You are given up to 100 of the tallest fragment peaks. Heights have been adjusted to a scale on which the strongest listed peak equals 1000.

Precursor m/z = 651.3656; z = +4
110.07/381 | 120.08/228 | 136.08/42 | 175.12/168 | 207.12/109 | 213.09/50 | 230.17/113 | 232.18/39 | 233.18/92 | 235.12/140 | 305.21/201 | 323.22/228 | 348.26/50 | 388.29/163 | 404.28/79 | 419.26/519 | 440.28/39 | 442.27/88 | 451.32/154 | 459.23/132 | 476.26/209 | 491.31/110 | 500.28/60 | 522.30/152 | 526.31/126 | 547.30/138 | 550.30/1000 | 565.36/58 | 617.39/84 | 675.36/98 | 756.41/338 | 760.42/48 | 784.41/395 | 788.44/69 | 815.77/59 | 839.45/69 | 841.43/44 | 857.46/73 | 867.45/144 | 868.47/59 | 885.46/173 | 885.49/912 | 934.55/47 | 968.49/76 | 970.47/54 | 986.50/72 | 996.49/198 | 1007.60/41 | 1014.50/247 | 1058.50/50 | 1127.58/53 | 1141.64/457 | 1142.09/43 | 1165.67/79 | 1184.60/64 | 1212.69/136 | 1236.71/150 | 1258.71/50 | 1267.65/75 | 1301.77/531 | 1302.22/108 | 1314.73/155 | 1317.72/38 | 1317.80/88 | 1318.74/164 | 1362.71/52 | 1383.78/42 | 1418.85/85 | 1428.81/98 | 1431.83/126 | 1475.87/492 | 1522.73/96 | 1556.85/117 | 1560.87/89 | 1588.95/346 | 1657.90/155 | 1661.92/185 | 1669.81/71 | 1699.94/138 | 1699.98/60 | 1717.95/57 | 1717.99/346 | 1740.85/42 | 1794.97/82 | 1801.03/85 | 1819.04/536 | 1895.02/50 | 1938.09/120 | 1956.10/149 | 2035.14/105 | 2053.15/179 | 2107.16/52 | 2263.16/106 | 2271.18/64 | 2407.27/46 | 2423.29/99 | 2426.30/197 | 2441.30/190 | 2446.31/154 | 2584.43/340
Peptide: [+304.2071]-NMPHTELGTK[+304.2071]PLQAPGFR
Estimated confidence: 99%
Precursor mass error: -0.5 ppm; Bond coverage: 15 of 17; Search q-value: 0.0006; Protein's organism: Rattus norvegicus; Observed mass: 2601.433 Da; Cleavage: one end was not made by the enzyme; Order taken from the database: P15-F17
Fragment matches: immonium H 110.07; immonium F 120.08; y_1+ 175.12; internal-PH-CO 207.12; internal-PH 235.12; cleaved tag 305.21; b_1+ 419.26; y_4-NH3+ 459.23; y_4+ 476.26; a_2+ 522.30; y_5+ 547.30; b_2+ 550.30; y_6+ 675.36; a_4+ 756.41; b_4+ 784.41; y_7+ 788.44; a_5+ 857.46; b_5-H2O+ 867.45; y_8-NH3+ 868.47; b_5+ 885.46; y_8+ 885.49; a_6+ 986.50; b_6-H2O+ 996.49; b_6+ 1014.50; b_7+ 1127.58; b_8+ 1184.60; b_9-H2O+ 1267.65; y_9+ 1317.80; y_10+ 1418.85; y_11+ 1475.87; y_12+ 1588.95; b_10-H2O+ 1699.94; y_13-H2O+ 1699.98; b_10+ 1717.95; y_13+ 1717.99; y_14-H2O+ 1801.03; y_14+ 1819.04; y_15-H2O+ 1938.09; y_15+ 1956.10; y_16-H2O+ 2035.14; y_16+ 2053.15

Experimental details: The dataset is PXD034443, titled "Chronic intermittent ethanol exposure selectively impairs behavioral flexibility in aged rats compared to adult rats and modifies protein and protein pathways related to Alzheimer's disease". Taxon: Rattus norvegicus. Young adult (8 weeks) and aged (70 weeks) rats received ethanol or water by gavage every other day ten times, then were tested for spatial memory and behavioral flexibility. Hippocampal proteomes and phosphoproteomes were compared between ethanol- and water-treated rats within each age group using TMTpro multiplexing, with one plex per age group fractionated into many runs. Sample details: material: hippocampus; time: aged (70 weeks old at start); tmt mix: ethanol gavage and water gavage rats; fraction: 11. Peptides were produced with trypsin as the protease. The mass spectrometer was Q Exactive HF.